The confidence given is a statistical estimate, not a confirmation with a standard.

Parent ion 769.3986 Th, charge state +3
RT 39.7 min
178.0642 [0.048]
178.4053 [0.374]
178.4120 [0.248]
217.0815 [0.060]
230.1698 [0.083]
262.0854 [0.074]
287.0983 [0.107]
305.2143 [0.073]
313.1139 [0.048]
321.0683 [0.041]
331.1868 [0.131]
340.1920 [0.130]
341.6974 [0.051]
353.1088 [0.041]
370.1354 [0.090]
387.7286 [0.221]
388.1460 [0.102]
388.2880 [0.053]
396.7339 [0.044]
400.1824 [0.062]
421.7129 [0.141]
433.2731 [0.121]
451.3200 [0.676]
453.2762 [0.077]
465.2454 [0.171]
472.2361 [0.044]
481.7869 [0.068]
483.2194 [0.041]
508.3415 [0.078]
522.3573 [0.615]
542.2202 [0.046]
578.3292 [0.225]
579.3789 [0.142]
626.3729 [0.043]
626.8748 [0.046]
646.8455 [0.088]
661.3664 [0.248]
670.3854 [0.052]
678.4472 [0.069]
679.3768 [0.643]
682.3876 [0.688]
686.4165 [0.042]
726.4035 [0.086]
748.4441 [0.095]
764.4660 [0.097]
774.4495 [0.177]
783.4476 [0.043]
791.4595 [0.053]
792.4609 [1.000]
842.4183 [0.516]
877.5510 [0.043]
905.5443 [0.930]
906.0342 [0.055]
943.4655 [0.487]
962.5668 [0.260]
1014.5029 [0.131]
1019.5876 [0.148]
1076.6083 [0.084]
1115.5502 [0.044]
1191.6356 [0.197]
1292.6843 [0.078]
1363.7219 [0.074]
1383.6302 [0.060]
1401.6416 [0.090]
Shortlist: {"[TMTpro]-C[Carbamidomethyl]ITIIGGGDTATC[Carbamidomethyl]C[Carbamidomethyl]AK[TMTpro]": "confident, 99%"}
Chemical formula: C83[13C]14H166N22[15N]4O31S3 | Monoisotopic mass: 2305.1726 Da | Precursor error: +0.6 ppm | Matched intensity: 74% | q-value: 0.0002 | Neutral mass: 2305.174 Da | Peptide ends: one end was not made by the enzyme | Residues whose order the peaks leave open: none
What each peak is:
178.0642 [0.048] <n/a>
178.4053 [0.374] <n/a>
178.4120 [0.248] <n/a>
217.0815 [0.060] <int. DT>
230.1698 [0.083] <n/a>
262.0854 [0.074] <int. TC[Carbamidomethyl]>
287.0983 [0.107] <int. GGGD>
305.2143 [0.073] <cleaved tag>
313.1139 [0.048] <n/a>
321.0683 [0.041] <int. C[Carbamidomethyl]C[Carbamidomethyl]>
331.1868 [0.131] <n/a>
340.1920 [0.130] <n/a>
341.6974 [0.051] <y3(2+)>
353.1088 [0.041] <n/a>
370.1354 [0.090] <n/a>
387.7286 [0.221] <n/a>
388.1460 [0.102] <n/a>
388.2880 [0.053] <n/a>
396.7339 [0.044] <n/a>
400.1824 [0.062] <n/a>
421.7129 [0.141] <y4(2+)>
433.2731 [0.121] <n/a>
451.3200 [0.676] <y1>
453.2762 [0.077] <n/a>
465.2454 [0.171] <b1>
472.2361 [0.044] <y5(2+)>
481.7869 [0.068] <n/a>
483.2194 [0.041] <n/a>
508.3415 [0.078] <n/a>
522.3573 [0.615] <y2>
542.2202 [0.046] <n/a>
578.3292 [0.225] <b2>
579.3789 [0.142] <n/a>
626.3729 [0.043] <n/a>
626.8748 [0.046] <n/a>
646.8455 [0.088] <n/a>
661.3664 [0.248] <b3-18>
670.3854 [0.052] <n/a>
678.4472 [0.069] <n/a>
679.3768 [0.643] <b3>
682.3876 [0.688] <y3>
686.4165 [0.042] <n/a>
726.4035 [0.086] <n/a>
748.4441 [0.095] <n/a>
764.4660 [0.097] <a4>
774.4495 [0.177] <b4-18>
783.4476 [0.043] <n/a>
791.4595 [0.053] <n/a>
792.4609 [1.000] <b4>
842.4183 [0.516] <y4>
877.5510 [0.043] <a5>
905.5443 [0.930] <b5>
906.0342 [0.055] <n/a>
943.4655 [0.487] <y5>
962.5668 [0.260] <b6>
1014.5029 [0.131] <y6>
1019.5876 [0.148] <b7>
1076.6083 [0.084] <b8>
1115.5502 [0.044] <y7>
1191.6356 [0.197] <b9>
1292.6843 [0.078] <b10>
1363.7219 [0.074] <b11>
1383.6302 [0.060] <y11-18>
1401.6416 [0.090] <y11>

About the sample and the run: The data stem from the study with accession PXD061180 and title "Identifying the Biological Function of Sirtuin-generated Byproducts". Sample: Homo sapiens. The sample: strain: HCT116; material: cell lysate; extract: soluble fraction after 48-58 °C heat gradient; multiplexed treatments: water control, O-acetyl-ADP-ribose, ADP-ribose, nicotinamide, NAD, AMP (1 mM each). Digestion enzyme: trypsin. Measured on Orbitrap Fusion Lumos (HCD).